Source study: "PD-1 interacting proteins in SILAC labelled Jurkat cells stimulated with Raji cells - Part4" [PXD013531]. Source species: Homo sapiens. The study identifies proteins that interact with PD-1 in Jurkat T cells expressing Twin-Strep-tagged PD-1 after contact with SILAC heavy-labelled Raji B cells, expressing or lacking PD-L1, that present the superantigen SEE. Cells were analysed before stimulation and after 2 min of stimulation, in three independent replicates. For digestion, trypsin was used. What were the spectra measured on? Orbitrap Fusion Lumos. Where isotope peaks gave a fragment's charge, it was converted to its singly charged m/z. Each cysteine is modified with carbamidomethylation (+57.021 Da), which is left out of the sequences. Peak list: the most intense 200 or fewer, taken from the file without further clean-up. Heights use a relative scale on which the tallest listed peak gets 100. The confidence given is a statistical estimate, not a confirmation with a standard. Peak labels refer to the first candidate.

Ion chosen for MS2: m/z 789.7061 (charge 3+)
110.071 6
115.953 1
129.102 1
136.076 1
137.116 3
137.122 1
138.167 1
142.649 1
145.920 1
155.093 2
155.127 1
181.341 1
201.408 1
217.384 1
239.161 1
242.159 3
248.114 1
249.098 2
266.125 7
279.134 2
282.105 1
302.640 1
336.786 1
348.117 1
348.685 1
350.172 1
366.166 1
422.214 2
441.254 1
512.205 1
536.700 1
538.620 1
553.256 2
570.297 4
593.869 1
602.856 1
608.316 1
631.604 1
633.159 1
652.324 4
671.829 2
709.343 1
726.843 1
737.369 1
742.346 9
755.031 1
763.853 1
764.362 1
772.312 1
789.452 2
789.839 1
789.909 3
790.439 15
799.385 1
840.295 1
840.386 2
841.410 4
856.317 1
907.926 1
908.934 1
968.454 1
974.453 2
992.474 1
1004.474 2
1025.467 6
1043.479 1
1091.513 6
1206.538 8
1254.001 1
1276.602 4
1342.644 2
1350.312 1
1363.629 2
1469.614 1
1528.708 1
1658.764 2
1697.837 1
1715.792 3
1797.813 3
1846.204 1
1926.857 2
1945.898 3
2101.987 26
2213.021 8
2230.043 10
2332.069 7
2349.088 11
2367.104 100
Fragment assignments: y1 +K[+8.0142] 155.13, y2 +S 242.16, y4 +AQ 441.25, y5 +E 570.30, y7 +GD 742.35, y8 +V 841.41, y9 +Y 1004.47, y10 +S 1091.51, y11 +D 1206.54, y12 +K[+8.0142] 1342.64, y12(2+) 671.83, y15 +MGQ 1658.76, y16 +G 1715.79, y17(2+) +V 907.93, y18 +M 1945.90, y20 +GV 2101.99, y21 +Q 2230.04, b2 +HQ 266.13, b4 +GV 422.21, b5 +M 553.26, b6 +V 652.32, b7 +G 709.34, b8 +M 840.39, b10 +GQ 1025.47, b12 +K[+8.0142]D 1276.60, b13 +S 1363.63, b14(2+) +Y 763.85, b17 +VGD 1797.81, b18 +E 1926.86, y1-H2O 137.12, b2-H2O 248.11, b2-NH3 249.10, prec 2367.10, int. SYV 350.17, imm H 110.07, imm Y 136.08, b14(2+)+i 764.36
Call: HQGVMVGMGQK[+8.0142]DSYVGDEAQSK[+8.0142] (99%)
Monoisotopic mass: 2366.0966 Da
Error: -0.0 ppm
Intensity explained: 75%
Bonds covered: 17 of 21
Observed mass: 2366.096 Da